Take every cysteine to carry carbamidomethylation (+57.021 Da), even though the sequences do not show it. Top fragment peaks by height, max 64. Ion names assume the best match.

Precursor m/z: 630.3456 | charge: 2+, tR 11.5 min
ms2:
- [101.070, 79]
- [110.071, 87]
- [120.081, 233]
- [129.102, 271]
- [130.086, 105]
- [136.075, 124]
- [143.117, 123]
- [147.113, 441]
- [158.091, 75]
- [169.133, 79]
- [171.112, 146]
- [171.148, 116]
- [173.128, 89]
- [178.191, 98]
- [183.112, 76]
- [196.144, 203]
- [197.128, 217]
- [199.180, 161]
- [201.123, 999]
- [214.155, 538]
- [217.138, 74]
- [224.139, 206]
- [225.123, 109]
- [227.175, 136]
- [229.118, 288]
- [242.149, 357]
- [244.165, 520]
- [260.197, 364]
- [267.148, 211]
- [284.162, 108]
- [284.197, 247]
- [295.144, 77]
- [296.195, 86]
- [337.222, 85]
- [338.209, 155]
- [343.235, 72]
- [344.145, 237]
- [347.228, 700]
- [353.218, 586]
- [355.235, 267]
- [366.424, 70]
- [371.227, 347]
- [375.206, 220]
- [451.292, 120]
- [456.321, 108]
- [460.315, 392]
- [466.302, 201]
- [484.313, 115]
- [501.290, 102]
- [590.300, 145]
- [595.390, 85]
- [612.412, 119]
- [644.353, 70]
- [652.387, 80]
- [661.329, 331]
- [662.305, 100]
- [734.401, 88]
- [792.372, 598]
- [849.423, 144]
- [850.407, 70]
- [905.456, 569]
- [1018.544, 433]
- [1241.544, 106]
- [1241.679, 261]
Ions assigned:
147.113 y(1) +K
244.165 y(2) +P
375.206 y(3) +M
590.300 y(5) +SQ
661.329 y(6) +A
792.372 y(7) +M
905.456 y(8) +L
1018.544 y(9) +L
242.149 b(2) +QL
355.235 b(3) +L
129.102 y(1)-H2O
130.086 y(1)-NH3
224.139 b(2)-H2O
225.123 b(2)-NH3
337.222 b(3)-H2O
338.209 b(3)-NH3
451.292 b(4)-NH3
652.387 b(6)-H2O
101.070 a(1)
214.155 a(2)
Best match: QLLLMASQMPK (almost certain, 99%)
Molecular formula: C55H98N14O15S2; Theoretical neutral mass: 1258.6778 Da; Mass error: -0.9 ppm; Intensity explained: 40%; Bonds covered: 8 of 10; Measured neutral mass: 1258.677 Da; Order taken from the database: Q1-L2, S7-Q8

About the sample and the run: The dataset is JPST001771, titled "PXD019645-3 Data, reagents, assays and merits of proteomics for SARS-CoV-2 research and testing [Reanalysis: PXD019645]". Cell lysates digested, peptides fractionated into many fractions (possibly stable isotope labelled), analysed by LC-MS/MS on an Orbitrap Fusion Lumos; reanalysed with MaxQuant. Sample conditions: material: cells. Digestion enzyme: trypsin. Spectrometer: Orbitrap Fusion Lumos.